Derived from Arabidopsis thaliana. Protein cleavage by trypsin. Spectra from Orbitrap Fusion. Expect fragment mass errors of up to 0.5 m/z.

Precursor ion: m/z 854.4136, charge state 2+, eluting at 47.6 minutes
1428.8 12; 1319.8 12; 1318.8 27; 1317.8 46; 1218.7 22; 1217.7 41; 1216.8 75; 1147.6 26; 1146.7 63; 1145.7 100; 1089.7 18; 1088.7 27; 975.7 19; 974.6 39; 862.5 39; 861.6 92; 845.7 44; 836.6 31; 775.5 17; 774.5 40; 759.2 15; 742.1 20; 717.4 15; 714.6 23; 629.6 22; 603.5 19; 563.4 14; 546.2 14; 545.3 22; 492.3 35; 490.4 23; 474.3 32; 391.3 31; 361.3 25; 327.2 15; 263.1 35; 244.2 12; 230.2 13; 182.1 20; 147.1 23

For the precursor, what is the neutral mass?
Taking the proton mass 1.00728 off the m/z and then multiplying by 2 gives 1706.813 Da.

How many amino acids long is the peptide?
Peptide length = 16 residues.

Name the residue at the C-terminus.
Lysine [K].

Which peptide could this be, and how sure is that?
DM(ox)QTAGNISGNLETIK
Probability correct: 0.99
Other possibilities: n/a

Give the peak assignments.
  147.1 y(1)+
  263.1 b(2)+
  361.3 y(3)+
  391.3 b(3)+
  474.3 b(4)-H2O+
  490.4 y(4)+
  492.3 b(4)+
  545.3 b(5)-H2O+
  563.4 b(5)+
  603.5 y(5)+
  714.6 y(14)-H2O++
  717.4 y(6)+ or b(7)-NH3+
  774.5 y(7)+
  775.5 y(7)+ 13C
  845.7 parent-H2O++
  861.6 y(8)+
  862.5 y(8)+ 13C
  974.6 y(9)+
  975.7 y(9)+ 13C
  1088.7 y(10)+
  1089.7 y(10)+ 13C
  1145.7 y(11)+
  1146.7 y(11)+ 13C
  1216.8 y(12)+
  1217.7 y(12)+ 13C
  1317.8 y(13)+
  1318.8 y(13)+ 13C
  1428.8 y(14)-NH3+

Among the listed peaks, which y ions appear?
y1, y3, y4, y5, y7, y8, y9, y10, y11, y12 and y13.

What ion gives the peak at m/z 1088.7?
That peak, m/z 1088.7, is y(10)+: the last 10 residues (NISGNLETIK), charge 1+.